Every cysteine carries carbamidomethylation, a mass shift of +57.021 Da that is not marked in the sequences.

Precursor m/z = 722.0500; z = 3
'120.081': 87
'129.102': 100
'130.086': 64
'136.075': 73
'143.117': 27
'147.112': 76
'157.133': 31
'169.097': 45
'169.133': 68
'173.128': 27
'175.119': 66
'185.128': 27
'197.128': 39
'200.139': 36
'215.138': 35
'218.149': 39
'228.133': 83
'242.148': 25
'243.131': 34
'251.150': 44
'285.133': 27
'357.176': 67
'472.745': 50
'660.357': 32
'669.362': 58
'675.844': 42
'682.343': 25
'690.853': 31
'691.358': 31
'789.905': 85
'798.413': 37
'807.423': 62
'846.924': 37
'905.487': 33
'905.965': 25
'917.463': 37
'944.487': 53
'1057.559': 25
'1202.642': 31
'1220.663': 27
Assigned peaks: y_1 = 147.112, y_2 = 218.149, y_6 = 660.357, y_8 = 944.487, y_8++ = 472.745, y_9 = 1057.559, y_14++ = 798.413, y_16++ = 905.487, y_18+++ = 669.362, b_8 = 807.423, b_12 = 1220.663, b_17++ = 917.463, y_1-H2O = 129.102, y_1-NH3 = 130.086, y_2-H2O = 200.139, y_14-NH3++ = 789.905, b_12-H2O = 1202.642, a_3 = 228.133, internal AI-CO = 157.133, internal PV-CO = 169.133, internal AI = 185.128, internal PV = 197.128, internal TL = 215.138, internal LH = 251.150, internal HF = 285.133, imm(F) = 120.081
Rank 1: TGPVTLHTQTAIHFAEQ[+0.9840]IAK - 90%
Formula: C97H154N26O30 | Theoretical neutral mass: 2163.1324 Da | Error: -2.0 ppm | Intensity explained: 70% | Backbone bonds with an ion: 10 of 19 | Protein match: RNA 3'-terminal phosphate cyclase (RTCA, O00442) | Species: Homo sapiens | Observed mass: 2163.128 Da | Residues the ladder does not order: T1-G2, P3-V4, T5-L6, H7-T8, Q9-A11, H13-F14, A15-Q17

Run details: The sample derives from Homo sapiens. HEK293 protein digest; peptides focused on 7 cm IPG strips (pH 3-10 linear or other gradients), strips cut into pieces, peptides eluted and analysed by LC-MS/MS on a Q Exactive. Recorded for this sample: run type: fraction series; strain: HEK293; material: cells; dose: 1 mg peptide; fraction: 04. Proteolysis: trypsin. The peptide ions were fragmented by HCD.